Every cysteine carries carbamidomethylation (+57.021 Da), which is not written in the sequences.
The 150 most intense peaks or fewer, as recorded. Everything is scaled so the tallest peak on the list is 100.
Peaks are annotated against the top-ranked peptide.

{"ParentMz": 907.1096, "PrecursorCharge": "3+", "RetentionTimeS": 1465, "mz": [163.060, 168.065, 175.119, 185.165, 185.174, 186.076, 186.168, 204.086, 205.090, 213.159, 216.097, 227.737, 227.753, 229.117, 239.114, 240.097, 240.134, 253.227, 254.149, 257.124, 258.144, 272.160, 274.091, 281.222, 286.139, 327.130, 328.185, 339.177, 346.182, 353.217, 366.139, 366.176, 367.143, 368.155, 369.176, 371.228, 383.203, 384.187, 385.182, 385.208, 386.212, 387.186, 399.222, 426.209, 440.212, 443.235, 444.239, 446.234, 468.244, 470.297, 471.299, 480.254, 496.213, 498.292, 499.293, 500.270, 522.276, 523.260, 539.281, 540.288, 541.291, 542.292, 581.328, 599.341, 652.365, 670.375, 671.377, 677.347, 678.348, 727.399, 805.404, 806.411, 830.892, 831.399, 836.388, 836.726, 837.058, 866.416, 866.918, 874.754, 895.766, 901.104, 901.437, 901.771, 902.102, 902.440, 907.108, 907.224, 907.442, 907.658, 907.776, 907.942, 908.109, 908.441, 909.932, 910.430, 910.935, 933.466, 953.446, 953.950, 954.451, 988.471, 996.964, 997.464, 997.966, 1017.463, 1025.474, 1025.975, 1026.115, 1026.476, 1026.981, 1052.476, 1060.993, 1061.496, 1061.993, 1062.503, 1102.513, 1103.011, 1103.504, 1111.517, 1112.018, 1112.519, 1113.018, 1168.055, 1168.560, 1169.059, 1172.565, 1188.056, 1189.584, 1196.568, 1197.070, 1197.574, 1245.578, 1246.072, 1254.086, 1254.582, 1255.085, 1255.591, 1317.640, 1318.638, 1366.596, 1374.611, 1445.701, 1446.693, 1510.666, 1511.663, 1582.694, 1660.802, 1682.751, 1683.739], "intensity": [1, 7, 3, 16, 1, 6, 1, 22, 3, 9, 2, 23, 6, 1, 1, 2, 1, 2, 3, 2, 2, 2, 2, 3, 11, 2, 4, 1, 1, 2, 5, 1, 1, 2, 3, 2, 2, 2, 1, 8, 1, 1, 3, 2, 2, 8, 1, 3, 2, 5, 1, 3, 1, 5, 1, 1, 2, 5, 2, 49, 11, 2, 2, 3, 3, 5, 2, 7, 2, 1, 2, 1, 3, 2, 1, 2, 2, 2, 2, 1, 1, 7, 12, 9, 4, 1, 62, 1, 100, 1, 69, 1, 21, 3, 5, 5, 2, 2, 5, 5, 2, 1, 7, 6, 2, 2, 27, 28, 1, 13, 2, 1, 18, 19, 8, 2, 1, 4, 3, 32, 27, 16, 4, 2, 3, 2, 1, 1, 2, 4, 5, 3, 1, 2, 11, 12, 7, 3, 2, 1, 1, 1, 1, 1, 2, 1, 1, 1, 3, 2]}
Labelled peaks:
175.119	y1 +R
346.182	y3 +GN
443.235	y4 +P
540.288	y5 +P
677.347	y6 +H
339.177	y6^2
805.404	y7 +Q
933.466	y8 +Q
1189.584	y10 +QQ
1317.640	y11 +Q
1445.701	y12 +Q
1660.802	y14 +SQ
830.892	y14^2
866.416	y15^2 +A
909.932	y16^2 +S
953.446	y17^2 +S
996.964	y18^2 +S
1025.474	y19^2 +G
1060.993	y20^2 +A
1111.517	y21^2 +T
1168.055	y22^2 +L
1196.568	y23^2 +G
1254.086	y24^2 +D
836.388	y24^3
213.159	b2 +VL
328.185	b3 +D
385.208	b4 +G
498.292	b5 +L
599.341	b6 +T
670.375	b7 +A
727.399	b8 +G
426.209	y4-17
523.260	y5-17
1172.565	y10-17
1052.476	y20-17^2
1102.513	y21-18^2
1103.011	y21-17^2
1188.056	y23-17^2
1245.578	y24-17^2
581.328	b6-18
652.365	b7-18
185.165	a2
470.297	a5
901.104	prec-18^3
907.108	prec^3
216.097	internal SQ
229.117	internal LD
254.149	internal GLT-18
257.124	internal QQ
272.160	internal GLT
286.139	internal LDG
366.176	internal PPGN
385.182	internal QQQ
387.186	internal DGLT
399.222	internal LDGL
186.168	a2 iso1
386.212	b4 iso1
444.239	y4 iso1
471.299	a5 iso1
499.293	b5 iso1
541.291	y5 iso1
542.292	y5 iso2
671.377	b7 iso1
678.348	y6 iso1
806.411	y7 iso1
831.399	y14^2 iso1
836.726	y24^3 iso1
837.058	y24^3 iso2
866.918	y15^2 iso1
901.437	prec-18^3 iso1
901.771	prec-18^3 iso2
902.102	prec-18^3 iso3
907.442	prec^3 iso1
907.776	prec^3 iso2
908.109	prec^3 iso3
910.430	y16^2 iso1
910.935	y16^2 iso2
953.950	y17^2 iso1
954.451	y17^2 iso2
997.464	y18^2 iso1
997.966	y18^2 iso2
1025.975	y19^2 iso1
1026.476	y19^2 iso2
1026.981	y19^2 iso3
1061.496	y20^2 iso1
1061.993	y20^2 iso2
1062.503	y20^2 iso3
1103.504	y21-17^2 iso1
1112.018	y21^2 iso1
1112.519	y21^2 iso2
1113.018	y21^2 iso3
1168.560	y22^2 iso1
1169.059	y22^2 iso2
1197.070	y23^2 iso1
1197.574	y23^2 iso2
1246.072	y24-17^2 iso1
1254.582	y24^2 iso1
1255.085	y24^2 iso2
1255.591	y24^2 iso3
1318.638	y11 iso1
1446.693	y12 iso1
Call: VLDGLTAGSSSASQQQQQQQHPPGNR
Confidence: 0.99
Modified residues: none; Precursor mass error: -0.0 ppm; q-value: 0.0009; Residues the ladder does not order: V1-L2, S13-Q14, G24-N25

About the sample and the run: For digestion, trypsin was used. MS/MS fragmentation: HCD.